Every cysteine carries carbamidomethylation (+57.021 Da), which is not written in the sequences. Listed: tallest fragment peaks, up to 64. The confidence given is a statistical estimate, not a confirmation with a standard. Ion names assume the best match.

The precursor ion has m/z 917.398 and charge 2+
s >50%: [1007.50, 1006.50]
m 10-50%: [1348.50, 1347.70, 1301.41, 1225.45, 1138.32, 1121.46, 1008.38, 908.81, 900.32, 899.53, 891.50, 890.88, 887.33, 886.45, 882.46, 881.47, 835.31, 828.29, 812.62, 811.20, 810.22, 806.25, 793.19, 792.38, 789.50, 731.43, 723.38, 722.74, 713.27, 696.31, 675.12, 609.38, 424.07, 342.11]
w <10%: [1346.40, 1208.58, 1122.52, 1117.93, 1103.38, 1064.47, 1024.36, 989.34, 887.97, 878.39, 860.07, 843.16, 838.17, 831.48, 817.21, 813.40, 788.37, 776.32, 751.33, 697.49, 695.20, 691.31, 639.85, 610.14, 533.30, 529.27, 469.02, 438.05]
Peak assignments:
609.38 → y5
696.31 → y6
1006.50 → y9
1347.70 → y12
731.43 → y13²⁺
713.27 → b6
828.29 → b7
1024.36 → b9
1138.32 → b10
1225.45 → b11
792.38 → y7-H2O
695.20 → b6-H2O
1208.58 → b11-NH3
810.22 → y7 or b7-H2O
1121.46 → y10 or b10-NH3
697.49 → y6 13C
Candidates:
  EQDNPEDPVNSPYSSR: near certain, 99%
Mods: none | Monoisotopic mass: 1832.7813 Da | Explained intensity: 37% | Cleavages seen: 7 of 15 | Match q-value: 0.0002 | Organism: Mus musculus

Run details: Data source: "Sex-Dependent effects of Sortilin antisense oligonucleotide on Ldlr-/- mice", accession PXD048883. Taxonomy: Mus musculus. Sample conditions: material: aortic arch; genotype: Ldlr knockout; medium: high-fat diet; time: 15 weeks of treatment; treatment: control antisense oligonucleotide (ASO-CT). Digestion was done with trypsin. Recorded with CID fragmentation (instrument: Orbitrap Fusion Lumos). Fragment tolerance: 0.5 m/z.